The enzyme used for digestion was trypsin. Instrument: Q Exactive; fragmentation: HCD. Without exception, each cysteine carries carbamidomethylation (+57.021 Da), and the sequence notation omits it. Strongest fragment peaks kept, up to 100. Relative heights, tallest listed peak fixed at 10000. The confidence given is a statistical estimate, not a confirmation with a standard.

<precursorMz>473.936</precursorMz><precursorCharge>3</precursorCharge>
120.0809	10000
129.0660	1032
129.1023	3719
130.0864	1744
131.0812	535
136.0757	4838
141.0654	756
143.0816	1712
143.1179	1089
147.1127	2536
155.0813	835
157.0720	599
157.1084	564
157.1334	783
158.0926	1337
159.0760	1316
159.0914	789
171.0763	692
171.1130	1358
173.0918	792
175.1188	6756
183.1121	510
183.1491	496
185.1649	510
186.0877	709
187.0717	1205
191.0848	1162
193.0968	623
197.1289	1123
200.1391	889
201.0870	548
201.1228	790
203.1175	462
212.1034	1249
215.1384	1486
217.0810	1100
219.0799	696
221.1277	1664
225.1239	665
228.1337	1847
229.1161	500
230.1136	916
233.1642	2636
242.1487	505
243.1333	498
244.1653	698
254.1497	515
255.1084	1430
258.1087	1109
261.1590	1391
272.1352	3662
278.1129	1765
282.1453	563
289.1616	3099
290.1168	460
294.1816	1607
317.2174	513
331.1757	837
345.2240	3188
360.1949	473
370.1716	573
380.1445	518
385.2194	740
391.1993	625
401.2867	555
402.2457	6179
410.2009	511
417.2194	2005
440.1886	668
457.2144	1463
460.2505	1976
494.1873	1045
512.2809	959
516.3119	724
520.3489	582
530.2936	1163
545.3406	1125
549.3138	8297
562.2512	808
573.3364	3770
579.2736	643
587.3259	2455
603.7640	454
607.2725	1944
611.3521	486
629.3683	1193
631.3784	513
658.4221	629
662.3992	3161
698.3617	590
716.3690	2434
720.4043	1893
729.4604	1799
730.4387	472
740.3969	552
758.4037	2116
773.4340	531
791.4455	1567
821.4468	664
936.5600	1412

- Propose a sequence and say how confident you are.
  #1 KLNSSVELFLNR, probability 0.99

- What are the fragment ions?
  175.12	y1
289.16	y2
402.25	y3
549.31	y4
662.40	y5
791.45	y6
530.29	b5
758.40	b7
157.11	y1-H2O
158.09	y1-NH3
272.14	y2-NH3
385.22	y3-NH3
773.43	y6-H2O
512.28	b5-H2O
611.35	b6-H2O
740.40	b7-H2O
120.08	imm. F

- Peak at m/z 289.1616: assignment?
  The peak at m/z 289.1616 comes from y2, that is, the last 2 residues (NR), charge 1+.

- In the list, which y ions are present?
  y1, y2, y3, y4, y5 and y6.

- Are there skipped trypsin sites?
  Yes, 1; the enzyme did not cut after K1.

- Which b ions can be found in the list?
  b5 and b7.